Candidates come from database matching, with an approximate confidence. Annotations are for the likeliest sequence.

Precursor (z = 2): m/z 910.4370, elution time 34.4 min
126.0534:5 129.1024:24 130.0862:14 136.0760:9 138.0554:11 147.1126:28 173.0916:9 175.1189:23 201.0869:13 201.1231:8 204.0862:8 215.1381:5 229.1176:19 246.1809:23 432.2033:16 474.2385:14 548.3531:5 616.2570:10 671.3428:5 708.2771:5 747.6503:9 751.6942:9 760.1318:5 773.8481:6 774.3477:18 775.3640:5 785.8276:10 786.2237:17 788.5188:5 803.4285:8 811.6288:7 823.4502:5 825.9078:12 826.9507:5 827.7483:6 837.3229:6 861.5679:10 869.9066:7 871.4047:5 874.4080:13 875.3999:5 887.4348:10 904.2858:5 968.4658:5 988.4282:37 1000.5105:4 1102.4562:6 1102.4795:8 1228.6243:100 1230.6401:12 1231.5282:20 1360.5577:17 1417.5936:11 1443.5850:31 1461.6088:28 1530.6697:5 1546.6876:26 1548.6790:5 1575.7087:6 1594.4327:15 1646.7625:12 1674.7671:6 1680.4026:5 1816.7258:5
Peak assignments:
y1 +K: 147.1126
y2 +V: 246.1809
y8^2: 474.2385
b2 +AE: 201.0869
b9: 988.4282
b10 +N: 1102.4795
b11 +E: 1231.5282
b11^2: 616.2570
b12 +E: 1360.5577
b13 +T: 1461.6088
y1-H2O: 129.1024
y1-NH3: 130.0862
b13-H2O: 1443.5850
a2: 173.0916
Assignment: AETSNRVDDNEETIVK
Assignment confidence: firm
Theoretical neutral mass: 1818.8595 Da
Measured neutral mass: 1818.859 Da
Order not fixed by the main ion series: A1-E2, T3-D8

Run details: Taxon: Schistosoma mansoni. Proteolysis was carried out with trypsin.